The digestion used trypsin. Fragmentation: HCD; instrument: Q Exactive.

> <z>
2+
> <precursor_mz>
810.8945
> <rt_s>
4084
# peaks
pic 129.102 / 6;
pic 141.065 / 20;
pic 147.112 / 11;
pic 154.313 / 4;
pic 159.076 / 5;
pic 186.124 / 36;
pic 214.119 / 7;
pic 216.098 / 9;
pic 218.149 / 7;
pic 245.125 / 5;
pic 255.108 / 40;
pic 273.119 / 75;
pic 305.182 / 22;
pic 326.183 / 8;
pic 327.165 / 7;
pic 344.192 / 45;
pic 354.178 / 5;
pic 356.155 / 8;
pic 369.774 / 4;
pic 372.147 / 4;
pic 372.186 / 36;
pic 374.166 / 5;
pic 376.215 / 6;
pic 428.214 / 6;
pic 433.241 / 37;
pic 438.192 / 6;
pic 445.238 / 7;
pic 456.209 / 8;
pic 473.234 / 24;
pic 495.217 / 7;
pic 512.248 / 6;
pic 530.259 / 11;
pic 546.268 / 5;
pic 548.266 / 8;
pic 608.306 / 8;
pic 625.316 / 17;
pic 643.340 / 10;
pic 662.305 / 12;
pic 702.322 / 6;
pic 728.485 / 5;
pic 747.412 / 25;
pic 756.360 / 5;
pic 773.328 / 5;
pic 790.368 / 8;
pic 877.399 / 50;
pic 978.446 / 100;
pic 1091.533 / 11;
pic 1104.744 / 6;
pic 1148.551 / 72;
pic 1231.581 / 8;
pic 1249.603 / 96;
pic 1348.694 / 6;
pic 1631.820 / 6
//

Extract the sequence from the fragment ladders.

The precursor has m/z 810.8945 and charge 2+, which gives a neutral mass of 1619.774 Da.

Beginning at water plus a proton (19.018), read the y ions from the C-terminus:
y1 147.112: +128.094 = K
y2 218.149: +71.037 = A
y3 305.182: +87.033 = S
y4 376.215: +71.033 = A
y5 433.241: +57.026 = G
y6 548.266: +115.025 = D
y7 662.305: +114.039 = N
y8 790.368: +128.063 = Q
y9 877.399: +87.031 = S
y10 978.446: +101.047 = T
y11 1091.533: +113.087 = L/I
y12 1148.551: +57.018 = G
y13 1249.603: +101.052 = T
Between the last y ion and the whole peptide (MH+): 371.18 = a gap (residues unknown)

b series, reading in from the N-terminus, initial value a proton (1.007):
b2 159.076: +158.069 = possibly A + S, or G + T
b3 273.119: +114.043 = N
b4 372.186: +99.067 = V
b5 473.234: +101.048 = T
b6 530.259: +57.025 = G
b7 643.340: +113.081 = L/I

Sequence with mass gaps: [158.069 Da]NVTGLTSQNDGASAK. L is written for L/I.

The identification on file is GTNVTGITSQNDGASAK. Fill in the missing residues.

- GT: calculated 158.069, observed 158.069
Whole peptide: calculated 1619.775 Da, measured 1619.774.

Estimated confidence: very strong, 99%
Assigned peaks:
129.102,y1-H2O
141.065,b2-H2O
147.112,y1
159.076,b2
186.124,int. NV-CO
214.119,int. NV
216.098,int. TN
218.149,y2
245.125,a3
255.108,b3-H2O
273.119,b3
305.182,y3
344.192,a4
354.178,b4-H2O
372.186,b4
376.215,y4
433.241,y5
445.238,a5
456.209,b5-NH3
473.234,b5
512.248,b6-H2O
530.259,b6
546.268,y11++
548.266,y6
643.340,b7
662.305,y7
790.368,y8
877.399,y9
978.446,y10
1091.533,y11
1148.551,y12
1231.581,y13-H2O
1249.603,y13